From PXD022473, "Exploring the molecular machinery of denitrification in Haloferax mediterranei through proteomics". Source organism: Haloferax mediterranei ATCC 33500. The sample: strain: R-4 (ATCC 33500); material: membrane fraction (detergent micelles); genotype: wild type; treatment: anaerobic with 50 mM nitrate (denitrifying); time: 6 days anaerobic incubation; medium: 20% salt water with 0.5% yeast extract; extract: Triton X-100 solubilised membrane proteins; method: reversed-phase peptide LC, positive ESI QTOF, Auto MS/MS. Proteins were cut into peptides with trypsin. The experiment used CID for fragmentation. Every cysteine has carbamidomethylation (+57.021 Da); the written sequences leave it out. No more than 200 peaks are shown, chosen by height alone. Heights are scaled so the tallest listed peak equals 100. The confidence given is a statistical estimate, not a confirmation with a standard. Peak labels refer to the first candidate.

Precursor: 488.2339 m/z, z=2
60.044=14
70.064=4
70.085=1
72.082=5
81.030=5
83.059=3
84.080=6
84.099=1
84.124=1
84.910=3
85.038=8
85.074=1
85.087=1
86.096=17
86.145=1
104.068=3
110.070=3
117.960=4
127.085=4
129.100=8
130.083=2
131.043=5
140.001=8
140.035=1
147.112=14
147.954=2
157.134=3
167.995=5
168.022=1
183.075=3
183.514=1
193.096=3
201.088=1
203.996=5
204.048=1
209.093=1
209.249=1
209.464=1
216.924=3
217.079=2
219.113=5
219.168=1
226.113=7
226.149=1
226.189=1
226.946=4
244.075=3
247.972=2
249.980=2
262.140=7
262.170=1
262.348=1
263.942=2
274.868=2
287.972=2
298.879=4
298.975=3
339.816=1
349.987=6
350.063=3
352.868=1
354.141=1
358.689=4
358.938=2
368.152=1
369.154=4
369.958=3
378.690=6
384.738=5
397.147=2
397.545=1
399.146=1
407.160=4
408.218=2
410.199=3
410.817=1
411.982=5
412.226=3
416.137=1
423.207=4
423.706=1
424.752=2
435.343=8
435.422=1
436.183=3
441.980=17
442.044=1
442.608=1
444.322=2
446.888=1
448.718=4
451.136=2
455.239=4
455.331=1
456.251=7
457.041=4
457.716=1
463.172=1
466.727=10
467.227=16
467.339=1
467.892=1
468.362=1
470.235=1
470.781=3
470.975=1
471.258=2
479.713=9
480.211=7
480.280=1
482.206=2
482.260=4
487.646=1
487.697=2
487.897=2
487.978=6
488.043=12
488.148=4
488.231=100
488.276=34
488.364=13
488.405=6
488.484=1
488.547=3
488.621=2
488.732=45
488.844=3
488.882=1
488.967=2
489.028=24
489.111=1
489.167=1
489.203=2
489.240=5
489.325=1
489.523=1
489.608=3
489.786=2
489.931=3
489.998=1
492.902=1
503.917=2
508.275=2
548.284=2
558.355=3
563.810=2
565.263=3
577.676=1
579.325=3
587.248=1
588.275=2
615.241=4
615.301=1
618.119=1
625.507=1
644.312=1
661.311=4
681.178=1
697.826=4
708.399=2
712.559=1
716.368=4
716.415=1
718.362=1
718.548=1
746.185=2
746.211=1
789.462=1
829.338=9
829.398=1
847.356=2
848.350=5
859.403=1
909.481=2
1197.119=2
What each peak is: p^2 at 488.23; imm(S) at 60.04; y1 at 147.11; p-NH3^2 at 479.71; b7 at 829.34; p-NH3^2 isotope at 480.21; y2 at 262.14; imm(K-NH3) at 84.08; imm(V) at 72.08; b1 at 131.04; a3 at 369.15; y6 at 716.37; y7^2 at 423.21; y6^2 at 358.69; b5 at 615.24; imm(H) at 110.07; y5 at 579.33; y4 at 508.28; b3 at 397.15; y7^2 isotope at 423.71
What it could be:
1. [Carbamyl]-SEHAFVDK	80%